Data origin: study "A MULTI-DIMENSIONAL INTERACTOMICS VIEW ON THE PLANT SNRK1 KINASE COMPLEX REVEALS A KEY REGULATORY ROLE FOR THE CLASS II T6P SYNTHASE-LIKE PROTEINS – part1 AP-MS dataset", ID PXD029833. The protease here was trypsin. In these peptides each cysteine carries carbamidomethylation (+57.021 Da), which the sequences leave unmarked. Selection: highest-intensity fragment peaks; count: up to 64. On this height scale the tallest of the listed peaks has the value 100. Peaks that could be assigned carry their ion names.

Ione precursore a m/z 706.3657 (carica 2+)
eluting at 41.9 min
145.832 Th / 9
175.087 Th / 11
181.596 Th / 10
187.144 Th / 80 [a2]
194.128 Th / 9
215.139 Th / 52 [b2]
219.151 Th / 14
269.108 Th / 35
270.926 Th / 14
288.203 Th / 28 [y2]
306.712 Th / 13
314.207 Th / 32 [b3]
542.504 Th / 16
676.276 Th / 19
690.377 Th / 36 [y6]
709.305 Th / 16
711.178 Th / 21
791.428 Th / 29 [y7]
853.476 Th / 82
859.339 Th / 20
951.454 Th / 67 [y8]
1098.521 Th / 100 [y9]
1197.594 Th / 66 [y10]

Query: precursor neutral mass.
From (m/z − 1.00728) × 2 we get 1410.717 Da.

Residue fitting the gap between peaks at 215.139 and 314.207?
A difference of 99.068 is observed; it matches valine (V), residue mass 99.068.

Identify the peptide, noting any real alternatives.
1. TIVFCTSVTDLR, probability 0.99

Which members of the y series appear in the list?
y2, y6, y7, y8, y9 and y10.

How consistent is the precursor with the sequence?
Using the theoretical m/z of 706.3661, one obtains an error of -0.6 ppm.